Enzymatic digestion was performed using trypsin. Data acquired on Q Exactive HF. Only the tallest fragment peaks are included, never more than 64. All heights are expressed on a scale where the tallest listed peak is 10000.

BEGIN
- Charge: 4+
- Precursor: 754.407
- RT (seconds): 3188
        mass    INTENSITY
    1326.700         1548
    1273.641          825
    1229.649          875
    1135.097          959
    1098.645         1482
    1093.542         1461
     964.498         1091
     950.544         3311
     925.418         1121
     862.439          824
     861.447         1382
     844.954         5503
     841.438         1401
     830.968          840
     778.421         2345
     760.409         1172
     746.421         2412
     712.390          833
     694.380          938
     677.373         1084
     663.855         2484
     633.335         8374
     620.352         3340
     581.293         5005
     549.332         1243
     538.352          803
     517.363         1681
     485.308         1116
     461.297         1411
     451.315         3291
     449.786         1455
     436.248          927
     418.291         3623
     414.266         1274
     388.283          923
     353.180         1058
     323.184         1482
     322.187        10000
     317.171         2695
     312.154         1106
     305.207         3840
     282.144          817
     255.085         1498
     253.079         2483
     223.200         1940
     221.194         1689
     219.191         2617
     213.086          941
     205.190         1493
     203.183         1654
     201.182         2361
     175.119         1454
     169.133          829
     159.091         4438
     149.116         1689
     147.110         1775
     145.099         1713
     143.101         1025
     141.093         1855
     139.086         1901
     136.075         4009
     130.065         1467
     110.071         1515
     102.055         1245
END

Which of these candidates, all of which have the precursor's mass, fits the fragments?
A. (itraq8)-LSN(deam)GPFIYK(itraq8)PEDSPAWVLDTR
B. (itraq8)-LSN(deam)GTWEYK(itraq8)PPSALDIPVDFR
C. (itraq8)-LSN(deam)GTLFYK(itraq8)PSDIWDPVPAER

Option B. How many b and y ions does each candidate match? 4 for A, 17 for B and 5 for C.

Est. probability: 98%
Labelled peaks:
* 102.055 = Imm-E
* 136.075 = Imm-Y
* 159.091 = Imm-W
* 175.119 = y1
* 282.144 = PPS internal
* 312.154 = PVD internal
* 317.171 = y5(2+)
* 322.187 = y2
* 353.180 = PPSA internal
* 418.291 = b1
* 581.293 = PPSALD internal
* 620.352 = b3
* 633.335 = y5
* 663.855 = y12(2+)
* 677.373 = b4
* 746.421 = y6
* 760.409 = b5-18
* 778.421 = b5
* 844.954 = b9(2+)
* 861.447 = y7
* 964.498 = b6
* 1093.542 = b7
* 1135.097 = b15(2+)
* 1229.649 = y11
* 1326.700 = y12